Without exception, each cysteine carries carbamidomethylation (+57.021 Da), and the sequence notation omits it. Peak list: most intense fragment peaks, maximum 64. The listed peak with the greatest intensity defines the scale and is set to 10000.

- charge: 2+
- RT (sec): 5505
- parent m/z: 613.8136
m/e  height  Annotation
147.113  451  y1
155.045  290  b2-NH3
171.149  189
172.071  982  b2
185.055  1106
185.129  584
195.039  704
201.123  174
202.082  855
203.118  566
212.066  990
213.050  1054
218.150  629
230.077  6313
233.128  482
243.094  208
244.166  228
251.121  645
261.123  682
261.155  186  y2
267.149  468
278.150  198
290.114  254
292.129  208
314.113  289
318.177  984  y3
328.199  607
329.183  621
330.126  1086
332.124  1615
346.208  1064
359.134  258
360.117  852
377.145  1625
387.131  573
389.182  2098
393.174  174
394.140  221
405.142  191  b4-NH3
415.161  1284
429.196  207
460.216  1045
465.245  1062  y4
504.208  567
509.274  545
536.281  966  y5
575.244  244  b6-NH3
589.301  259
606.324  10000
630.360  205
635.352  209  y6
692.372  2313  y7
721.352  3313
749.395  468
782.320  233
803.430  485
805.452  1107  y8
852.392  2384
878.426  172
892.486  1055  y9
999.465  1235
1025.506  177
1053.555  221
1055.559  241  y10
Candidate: GNYSLGVAFGNK [99%]
Mods: none
Molecular formula: C55H83N15O17
Calculated mass: 1225.6091 Da
Precursor mass error: +2.9 ppm
Backbone bonds with an ion: 10 of 11
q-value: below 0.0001
Source protein: Outer membrane protein beta-barrel domain-containing protein (Bd1542, Q6MMT1)
Species: Bdellovibrio bacteriovorus
Precursor neutral mass: 1225.613 Da
Order taken from the database: G1-N2
Likely co-fragmented peptide: DNFMDPYQAK, charge 2, m/z 614.77; its peaks: 218.150 y2, 230.077 b2, 346.208 y3, 377.145 b3, 509.274 y4, 606.324 y5, 721.352 y6, 852.392 y7, 999.465 y8

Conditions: Experimental condition: organism: Bdellovibrio bacteriovorus; material: cells; extract: whole cell extract; method: Q Exactive, HCD, 120 min gradient. Proteolytic enzyme: trypsin. Fragmentation type: HCD.